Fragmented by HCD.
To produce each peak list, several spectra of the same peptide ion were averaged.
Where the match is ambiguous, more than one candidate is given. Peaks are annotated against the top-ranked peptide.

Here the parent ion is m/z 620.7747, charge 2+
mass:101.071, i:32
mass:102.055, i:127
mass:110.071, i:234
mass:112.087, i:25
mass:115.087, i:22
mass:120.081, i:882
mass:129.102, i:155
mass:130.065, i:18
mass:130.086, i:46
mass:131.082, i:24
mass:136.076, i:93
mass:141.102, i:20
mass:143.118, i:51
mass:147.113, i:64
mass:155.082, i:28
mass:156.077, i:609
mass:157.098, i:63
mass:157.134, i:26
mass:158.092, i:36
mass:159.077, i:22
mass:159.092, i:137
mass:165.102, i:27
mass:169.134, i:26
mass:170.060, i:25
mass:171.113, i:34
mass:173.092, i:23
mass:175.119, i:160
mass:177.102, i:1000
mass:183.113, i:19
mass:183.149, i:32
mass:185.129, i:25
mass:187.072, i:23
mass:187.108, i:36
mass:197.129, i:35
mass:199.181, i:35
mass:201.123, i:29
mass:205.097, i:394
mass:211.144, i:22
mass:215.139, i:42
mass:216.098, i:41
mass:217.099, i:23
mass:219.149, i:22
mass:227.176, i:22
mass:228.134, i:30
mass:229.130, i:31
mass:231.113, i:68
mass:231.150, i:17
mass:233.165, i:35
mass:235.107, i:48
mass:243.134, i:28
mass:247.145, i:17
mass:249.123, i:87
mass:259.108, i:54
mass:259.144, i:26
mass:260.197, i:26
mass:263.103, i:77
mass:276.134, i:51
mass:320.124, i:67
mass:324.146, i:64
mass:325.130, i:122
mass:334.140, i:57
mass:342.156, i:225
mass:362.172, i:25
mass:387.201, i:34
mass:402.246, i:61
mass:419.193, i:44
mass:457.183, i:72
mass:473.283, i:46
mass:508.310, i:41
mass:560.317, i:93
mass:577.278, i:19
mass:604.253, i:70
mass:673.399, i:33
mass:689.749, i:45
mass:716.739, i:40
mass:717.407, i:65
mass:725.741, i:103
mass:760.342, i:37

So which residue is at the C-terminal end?
Histidine [H].

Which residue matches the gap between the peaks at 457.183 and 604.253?
The spacing of 147.070 matches phenylalanine (F), whose residue mass is 147.068.

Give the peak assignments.
| m/z | ion |
|---|---|
| 102.055 | E immonium |
| 110.071 | H immonium |
| 120.081 | F immonium |
| 129.102 | GV-CO internal |
| 156.077 | y1 |
| 157.098 | GV internal |
| 159.092 | W immonium |
| 177.102 | a2 |
| 205.097 | b2 |
| 219.149 | VF-CO internal |
| 235.107 | FD-CO internal |
| 247.145 | VF internal |
| 263.103 | FD internal |
| 324.146 | y2-H2O |
| 334.140 | b3 |
| 342.156 | y2 |
| 362.172 | VFD internal |
| 419.193 | GVFD internal |
| 457.183 | y3 |
| 604.253 | y4 |
| 760.342 | y6 |

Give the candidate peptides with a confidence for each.
GFEFGVFDWH (99%)